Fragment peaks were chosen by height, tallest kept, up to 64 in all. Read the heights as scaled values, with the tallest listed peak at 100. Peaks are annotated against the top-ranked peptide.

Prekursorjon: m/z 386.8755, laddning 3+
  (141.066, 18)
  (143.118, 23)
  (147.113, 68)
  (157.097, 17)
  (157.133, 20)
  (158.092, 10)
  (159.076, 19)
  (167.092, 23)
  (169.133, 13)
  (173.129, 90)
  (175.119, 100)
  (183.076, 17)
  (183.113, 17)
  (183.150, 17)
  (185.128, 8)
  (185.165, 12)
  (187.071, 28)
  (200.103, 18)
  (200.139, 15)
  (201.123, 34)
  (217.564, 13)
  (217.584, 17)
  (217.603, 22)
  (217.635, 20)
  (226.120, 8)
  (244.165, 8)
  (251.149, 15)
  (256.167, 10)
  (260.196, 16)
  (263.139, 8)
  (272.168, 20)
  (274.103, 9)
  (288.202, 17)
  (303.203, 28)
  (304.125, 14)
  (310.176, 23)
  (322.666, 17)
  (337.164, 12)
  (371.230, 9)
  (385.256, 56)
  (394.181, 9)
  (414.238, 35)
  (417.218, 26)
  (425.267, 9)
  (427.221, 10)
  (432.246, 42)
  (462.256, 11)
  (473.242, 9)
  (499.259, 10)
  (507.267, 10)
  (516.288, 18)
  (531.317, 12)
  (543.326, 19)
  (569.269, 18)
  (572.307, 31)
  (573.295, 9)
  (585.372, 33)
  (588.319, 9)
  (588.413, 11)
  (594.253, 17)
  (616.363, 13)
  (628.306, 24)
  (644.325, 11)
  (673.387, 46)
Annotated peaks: y1 147.113, y3 303.203, y4 432.246, y5 531.317, b4 499.259, b5 628.306, y4-H2O 414.238, a2 200.139
Call: NLRDEVEGVK
Confidence in the match: high, 99%
Modifications: none; Formula: C48H83N15O18; Mass error: +0.5 ppm; Protein's organism: Bos taurus; Order taken from the database: N1-D4, G8-V9

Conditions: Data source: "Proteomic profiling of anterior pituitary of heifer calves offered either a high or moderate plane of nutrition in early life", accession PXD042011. organism=Bos taurus. Sample details: material: anterior pituitary; treatment: high plane of nutrition; time: 21 weeks of age. Proteins were digested with trypsin. Instrument: Q Exactive HF (fragmentation by HCD).